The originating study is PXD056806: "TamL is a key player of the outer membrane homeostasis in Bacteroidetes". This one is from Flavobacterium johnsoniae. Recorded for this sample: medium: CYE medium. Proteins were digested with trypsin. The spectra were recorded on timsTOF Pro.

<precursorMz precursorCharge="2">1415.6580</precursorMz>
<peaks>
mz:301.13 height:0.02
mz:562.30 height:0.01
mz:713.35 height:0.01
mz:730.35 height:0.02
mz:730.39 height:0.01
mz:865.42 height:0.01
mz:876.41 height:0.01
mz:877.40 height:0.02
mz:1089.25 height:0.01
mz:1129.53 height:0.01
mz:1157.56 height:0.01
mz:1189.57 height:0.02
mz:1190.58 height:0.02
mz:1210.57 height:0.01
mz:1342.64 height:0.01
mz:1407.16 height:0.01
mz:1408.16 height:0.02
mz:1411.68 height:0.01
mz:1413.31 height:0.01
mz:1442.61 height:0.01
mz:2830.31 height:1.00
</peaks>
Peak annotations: 2830.31 = parent+, 730.35 = b7+, 1189.57 = y11+, 301.13 = b2+, 1407.16 = parent-NH3++
Best hit: NWSISAAYSYNEAAITESPVDSEIGR (60%)